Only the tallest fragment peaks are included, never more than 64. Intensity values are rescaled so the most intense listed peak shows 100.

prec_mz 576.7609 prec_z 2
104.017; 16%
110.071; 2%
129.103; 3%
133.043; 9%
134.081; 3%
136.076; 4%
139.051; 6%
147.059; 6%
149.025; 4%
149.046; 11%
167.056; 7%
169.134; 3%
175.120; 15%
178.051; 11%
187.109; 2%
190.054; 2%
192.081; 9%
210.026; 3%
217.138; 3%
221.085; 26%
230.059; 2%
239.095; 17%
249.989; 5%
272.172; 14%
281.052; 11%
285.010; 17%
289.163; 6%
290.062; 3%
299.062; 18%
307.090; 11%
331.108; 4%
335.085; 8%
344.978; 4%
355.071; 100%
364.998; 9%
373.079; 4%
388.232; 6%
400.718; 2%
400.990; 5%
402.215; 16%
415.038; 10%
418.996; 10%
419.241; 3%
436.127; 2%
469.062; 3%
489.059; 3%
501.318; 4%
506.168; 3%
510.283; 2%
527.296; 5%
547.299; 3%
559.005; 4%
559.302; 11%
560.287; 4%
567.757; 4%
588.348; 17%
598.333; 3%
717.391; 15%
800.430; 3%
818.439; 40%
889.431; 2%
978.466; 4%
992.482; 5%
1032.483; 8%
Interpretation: C(cam)C(pam)TESLVNR
Confidence: 0.90
Modifications: carbamidomethylation on C1 and propionamide on C2; Formula: C44H77N15O17S2; Intensity explained: 25%; Bonds covered: 8 of 8; Observed mass: 1151.507 Da; Residues the ladder does not order: none
Annotation: a1 at 133.043; y1 at 175.120; y2 at 289.163; a2 at 307.090; b2 at 335.085; y3 at 388.232; y7-H2O^2 at 400.718; y4 at 501.318; precursor-H2O^2 at 567.757; y5 at 588.348; y6 at 717.391; y7-H2O at 800.430; y7 at 818.439; y8 at 992.482

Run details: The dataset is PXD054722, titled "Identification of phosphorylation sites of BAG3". Species of origin: Homo sapiens. Conditions of this sample: strain: HEK293; material: cells; genotype: BAG3-FLAG + empty Myc vector; extract: anti-FLAG immunoprecipitate, BAG3 gel band, trypsin digest. The peptides come from proteins digested with trypsin. Data were collected with HCD fragmentation on Q Exactive.